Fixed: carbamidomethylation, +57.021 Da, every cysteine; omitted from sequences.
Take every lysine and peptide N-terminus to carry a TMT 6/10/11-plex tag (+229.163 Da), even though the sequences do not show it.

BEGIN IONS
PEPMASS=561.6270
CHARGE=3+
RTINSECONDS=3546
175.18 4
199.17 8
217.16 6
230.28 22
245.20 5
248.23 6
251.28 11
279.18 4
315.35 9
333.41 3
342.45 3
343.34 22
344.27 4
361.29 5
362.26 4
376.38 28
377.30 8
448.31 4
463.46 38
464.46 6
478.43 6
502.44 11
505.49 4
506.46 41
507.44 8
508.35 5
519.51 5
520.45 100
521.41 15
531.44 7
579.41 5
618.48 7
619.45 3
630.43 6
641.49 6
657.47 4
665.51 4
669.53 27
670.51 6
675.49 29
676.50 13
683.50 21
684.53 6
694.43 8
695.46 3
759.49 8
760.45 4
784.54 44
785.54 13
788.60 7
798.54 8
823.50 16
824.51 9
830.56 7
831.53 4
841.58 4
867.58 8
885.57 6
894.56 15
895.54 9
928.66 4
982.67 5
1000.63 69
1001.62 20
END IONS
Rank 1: LYYDTDYGSK
Estimated confidence: 0.99
Precursor error: -0.8 ppm
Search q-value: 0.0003
Organism: Homo sapiens
Observed mass: 1681.859 Da
Fragment annotation: 315.35 is a1, 343.34 is b1, 376.38 is y1, 377.30 is y1 isotope, 463.46 is y2, 464.46 is y2 isotope, 478.43 is a2, 502.44 is y3-H2O, 506.46 is b2, 507.44 is b2 isotope, 520.45 is y3, 521.41 is y3 isotope, 641.49 is a3, 665.51 is y4-H2O, 669.53 is b3, 670.51 is b3 isotope, 683.50 is y4, 684.53 is y4 isotope, 784.54 is b4, 785.54 is b4 isotope, 798.54 is y5, 867.58 is b5-H2O, 885.57 is b5, 1000.63 is b6, 1001.62 is b6 isotope

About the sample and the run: This one is from Homo sapiens. The digesting enzyme was trypsin. How were the spectra acquired? On Orbitrap Fusion, using HCD. Fragments were measured at unit resolution, so match them within 0.5 m/z.